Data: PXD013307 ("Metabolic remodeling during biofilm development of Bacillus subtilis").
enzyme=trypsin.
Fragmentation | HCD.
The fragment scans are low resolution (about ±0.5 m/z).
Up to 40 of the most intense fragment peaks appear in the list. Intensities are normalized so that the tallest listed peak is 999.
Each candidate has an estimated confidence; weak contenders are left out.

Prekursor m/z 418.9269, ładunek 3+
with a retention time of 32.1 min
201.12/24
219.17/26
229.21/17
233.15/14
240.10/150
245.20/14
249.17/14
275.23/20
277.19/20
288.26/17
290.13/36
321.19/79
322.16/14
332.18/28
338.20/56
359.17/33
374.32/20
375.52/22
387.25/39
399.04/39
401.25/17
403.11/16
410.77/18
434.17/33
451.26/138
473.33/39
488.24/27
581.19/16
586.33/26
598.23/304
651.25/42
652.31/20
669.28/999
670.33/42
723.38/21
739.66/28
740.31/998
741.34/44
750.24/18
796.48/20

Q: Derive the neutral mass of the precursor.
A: That works out to 1253.759 Da: (m/z − 1.00728) × 3.

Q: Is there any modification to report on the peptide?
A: Negative.

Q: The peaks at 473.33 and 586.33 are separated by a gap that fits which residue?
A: The gap equals 113.00 and corresponds to leucine or isoleucine (L/I), which has a residue mass of 113.08.

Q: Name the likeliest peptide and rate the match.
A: VEETPLIVVKK
Match probability: 99%

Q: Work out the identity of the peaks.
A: 201.12 = a2, 275.23 = y2, 399.04 = y7^2, 473.33 = y4, 586.33 = y5, 669.28 = b6, 670.33 = b6 isotope

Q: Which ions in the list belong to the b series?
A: b6.

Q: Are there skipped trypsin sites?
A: 1 left uncut: after K10.

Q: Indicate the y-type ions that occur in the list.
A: y2, y4, y5 and y7.